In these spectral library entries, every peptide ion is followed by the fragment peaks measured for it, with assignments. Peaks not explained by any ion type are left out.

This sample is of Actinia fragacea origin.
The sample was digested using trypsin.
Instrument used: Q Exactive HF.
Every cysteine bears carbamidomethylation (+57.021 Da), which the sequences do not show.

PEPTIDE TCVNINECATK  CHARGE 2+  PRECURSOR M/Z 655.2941
129.102 / 100 <y1-H2O+>
130.086 / 11 <y1-NH3+>
133.043 / 13 <C(cam) immonium>
147.113 / 43 <y1+>
234.090 / 14 <a2+>
262.085 / 51 <b2+>
479.228 / 15 <y4+>
722.310 / 38 <y6+>
835.395 / 16 <y7+>
949.438 / 44 <y8+>
1048.505 / 42 <y9+>
Confidence in the match: good, 90%